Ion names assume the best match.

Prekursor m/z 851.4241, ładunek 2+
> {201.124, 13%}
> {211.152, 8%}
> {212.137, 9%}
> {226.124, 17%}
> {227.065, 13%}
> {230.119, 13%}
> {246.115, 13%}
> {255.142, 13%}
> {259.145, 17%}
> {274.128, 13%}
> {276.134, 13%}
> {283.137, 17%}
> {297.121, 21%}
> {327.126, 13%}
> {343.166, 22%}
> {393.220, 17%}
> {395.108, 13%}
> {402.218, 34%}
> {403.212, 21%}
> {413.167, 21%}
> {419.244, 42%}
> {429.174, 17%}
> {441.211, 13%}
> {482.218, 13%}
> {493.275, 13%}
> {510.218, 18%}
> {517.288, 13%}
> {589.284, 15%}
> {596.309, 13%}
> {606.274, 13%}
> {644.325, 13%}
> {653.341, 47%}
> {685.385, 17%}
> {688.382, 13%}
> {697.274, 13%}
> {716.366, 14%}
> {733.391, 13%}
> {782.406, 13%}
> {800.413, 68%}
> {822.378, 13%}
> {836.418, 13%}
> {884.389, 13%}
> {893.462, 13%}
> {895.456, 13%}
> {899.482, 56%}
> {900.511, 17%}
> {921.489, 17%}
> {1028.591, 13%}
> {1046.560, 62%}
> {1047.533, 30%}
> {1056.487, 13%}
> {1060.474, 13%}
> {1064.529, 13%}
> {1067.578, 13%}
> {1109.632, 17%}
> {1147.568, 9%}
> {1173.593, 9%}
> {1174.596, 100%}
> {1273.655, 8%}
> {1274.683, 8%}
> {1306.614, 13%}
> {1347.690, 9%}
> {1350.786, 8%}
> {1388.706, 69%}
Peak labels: 276.134 (int. QF); 297.121 (b3-NH3+); 402.218 (y3-NH3+); 419.244 (y3+); 429.174 (b4+); 653.341 (y5+); 782.406 (y6-H2O+); 800.413 (y6+); 899.482 (y7+); 1046.560 (y8+); 1174.596 (y9+); 1273.655 (y10+); 1388.706 (y11+)
Match: ANQDVQFVFSFPFR, probability 99%
Modifications: none | Theoretical neutral mass: 1700.8311 Da | Precursor mass error: +1.5 ppm | Intensity explained: 44% | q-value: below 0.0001 | Observed mass: 1700.834 Da | Stretches of unproven order: A1-Q3, S10-F11, P12-R14

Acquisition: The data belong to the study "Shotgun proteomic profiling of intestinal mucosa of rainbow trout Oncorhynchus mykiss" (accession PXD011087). The biological material was derived from Oncorhynchus mykiss. Experimental condition: material: posterior intestinal mucosa; treatment: Yersinia ruckeri biotype 1 (CSF007-82) bath exposure; time: 3 days post exposure; extract: FASP tryptic digest. Protease used: trypsin. MS used: TripleTOF 5600.